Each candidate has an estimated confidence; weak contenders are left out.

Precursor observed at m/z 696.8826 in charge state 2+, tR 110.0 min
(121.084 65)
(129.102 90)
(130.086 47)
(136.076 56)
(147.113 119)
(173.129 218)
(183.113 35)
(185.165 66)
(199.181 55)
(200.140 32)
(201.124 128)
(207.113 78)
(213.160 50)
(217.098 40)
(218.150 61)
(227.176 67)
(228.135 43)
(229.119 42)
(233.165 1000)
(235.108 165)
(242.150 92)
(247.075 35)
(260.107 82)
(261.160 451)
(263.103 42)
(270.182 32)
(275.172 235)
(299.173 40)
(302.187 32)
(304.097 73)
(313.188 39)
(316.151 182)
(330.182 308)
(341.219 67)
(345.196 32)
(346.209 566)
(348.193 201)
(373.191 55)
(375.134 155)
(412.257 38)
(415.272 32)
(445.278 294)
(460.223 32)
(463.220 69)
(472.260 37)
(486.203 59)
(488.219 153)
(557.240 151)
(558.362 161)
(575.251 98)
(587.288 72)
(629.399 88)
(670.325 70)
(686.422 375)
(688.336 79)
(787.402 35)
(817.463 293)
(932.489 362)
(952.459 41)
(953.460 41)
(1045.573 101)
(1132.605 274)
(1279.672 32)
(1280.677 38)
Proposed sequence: IFSLDMGALVAGAK - 99%
Modified residues: none | Chemical formula: C63H105N15O18S | Mass error: +1.7 ppm | Matched intensity: 80% | Bond coverage: 13 of 13 | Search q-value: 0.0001 | Protein: Chaperone protein ClpB (clpB, Q8RHQ8) | Taxon: Fusobacterium nucleatum | Measured neutral mass: 1391.751 Da
Peaks accounted for:
y1: 147.113
y2: 218.150
y3: 275.172
y4: 346.209
y5: 445.278
y6: 558.362
y7: 629.399
y8: 686.422
y9: 817.463
y10: 932.489
y11: 1045.573
y12: 1132.605
y13: 1279.672
b2: 261.160
b3: 348.193
y1-18: 129.102
y1-17: 130.086
y2-18: 200.140
y2-17: 201.124
b3-18: 330.182
a2: 233.165
int LV-28: 185.165
int FS-28: 207.113
int LV: 213.160
int FS-18: 217.098
int VAG: 228.135
int LD: 229.119
int FS: 235.108
int GAL: 242.150
int DM: 247.075
int MGA: 260.107
int VAGA: 299.173
int DMG: 304.097
int SLD: 316.151
int GALV: 341.219
int MGAL: 373.191
int DMGA: 375.134
int FSLD: 463.220
y13 13C: 1280.677

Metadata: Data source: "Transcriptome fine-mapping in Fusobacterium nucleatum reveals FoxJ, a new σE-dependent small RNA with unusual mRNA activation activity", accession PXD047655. Species: Fusobacterium nucleatum subsp. nucleatum ATCC 23726. The protein sample was treated with trypsin for digestion. Mass spectrometer: Orbitrap Fusion. Fragmentation method: HCD.